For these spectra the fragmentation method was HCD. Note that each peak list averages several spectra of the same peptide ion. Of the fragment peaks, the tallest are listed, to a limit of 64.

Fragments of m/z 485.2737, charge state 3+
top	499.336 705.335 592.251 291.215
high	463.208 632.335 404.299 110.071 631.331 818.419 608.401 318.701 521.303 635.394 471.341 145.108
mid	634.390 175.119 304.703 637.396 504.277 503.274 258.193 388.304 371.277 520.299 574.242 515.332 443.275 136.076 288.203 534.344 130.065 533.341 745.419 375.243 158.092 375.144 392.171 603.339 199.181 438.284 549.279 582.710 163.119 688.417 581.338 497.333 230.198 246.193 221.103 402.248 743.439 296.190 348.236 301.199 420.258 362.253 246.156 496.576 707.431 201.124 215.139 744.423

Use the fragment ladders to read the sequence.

Since the precursor at m/z 485.2737 has charge 3+, its neutral mass is 1452.799 Da.

y ladder, starting at 19.018 for water plus a proton, read from the C-terminus:
y1 175.119: +156.101 = R
y3 392.171: +217.052 = a gap, perhaps C + N
y4 463.208: +71.037 = A
y5 592.251: +129.043 = E
y6 705.335: +113.084 = L/I
y7 818.419: +113.084 = L/I
Gap between the last y ion and the whole peptide (MH+): 635.39 = a gap that this step does not resolve

b ladder, read from the N-terminal end, beginning with a proton (1.007):
b1 258.193: +257.186 = L/I with the terminal +144.10
b2 371.277: +113.084 = L/I
b3 499.336: +128.059 = Q

From b 499.336, y 818.419 and the neutral mass: 137.06 = H

Sequence with mass gaps: [+144.1021]-LLQHLLEA[gap 217.052]R. Read L as L or I.

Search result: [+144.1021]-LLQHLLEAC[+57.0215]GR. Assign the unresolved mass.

C[+57.0215]G weighs 217.052, for the gap of 217.052.
The whole peptide comes to 1452.799 Da, against 1452.799 measured.

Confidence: very strong, 99%
Peaks accounted for:
110.07 → imm(H)
145.11 → whole tag
158.09 → y1-17
175.12 → y1
230.20 → a1
258.19 → b1
318.70 → b4^2+
371.28 → b2
375.14 → y3-17
375.24 → b5^2+
392.17 → y3
463.21 → y4
471.34 → a3
499.34 → b3
574.24 → y5-18
592.25 → y5
705.34 → y6
818.42 → y7